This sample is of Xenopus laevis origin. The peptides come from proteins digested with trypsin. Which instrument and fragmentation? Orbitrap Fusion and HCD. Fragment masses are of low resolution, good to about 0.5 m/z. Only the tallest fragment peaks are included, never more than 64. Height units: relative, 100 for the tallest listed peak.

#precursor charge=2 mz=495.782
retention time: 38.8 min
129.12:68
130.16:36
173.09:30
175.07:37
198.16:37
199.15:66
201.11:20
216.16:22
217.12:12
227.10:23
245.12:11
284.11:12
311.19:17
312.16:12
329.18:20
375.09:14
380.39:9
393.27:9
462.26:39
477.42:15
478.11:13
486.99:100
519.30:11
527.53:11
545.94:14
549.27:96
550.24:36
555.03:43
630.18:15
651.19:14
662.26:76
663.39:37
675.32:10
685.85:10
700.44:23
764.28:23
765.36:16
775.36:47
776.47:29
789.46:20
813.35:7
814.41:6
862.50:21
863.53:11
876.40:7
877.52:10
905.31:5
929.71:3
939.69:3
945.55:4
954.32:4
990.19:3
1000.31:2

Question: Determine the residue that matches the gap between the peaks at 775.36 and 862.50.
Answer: The residue matching the gap of 87.14 is serine (S), residue mass 87.03.

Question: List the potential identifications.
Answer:
* QSILSSLSR (confidence 99%)

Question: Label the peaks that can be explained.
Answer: 175.07 [y1+], 198.16 [b2-H2O+], 199.15 [b2-NH3+], 216.16 [b2+], 245.12 [y2-NH3+], 311.19 [b3-H2O+], 329.18 [b3+], 375.09 [y3+], 462.26 [y4+], 486.99 [p-H2O++], 549.27 [y5+], 550.24 [y5+ isotope], 662.26 [y6+], 663.39 [y6+ isotope], 775.36 [y7+], 776.47 [y7+ isotope], 862.50 [y8+], 863.53 [y8+ isotope]

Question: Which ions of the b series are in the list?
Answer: b2 and b3.

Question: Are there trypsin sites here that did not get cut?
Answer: No, none.

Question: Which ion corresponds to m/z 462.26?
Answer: m/z: 462.26 | Ion: y4+ | Description: the last 4 residues (SLSR), charge 1+

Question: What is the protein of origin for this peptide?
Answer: RNA cytidine acetyltransferase (NAT10, A0A974D1F3), residues 713 to 721 (other genes whose proteins hold it: 2).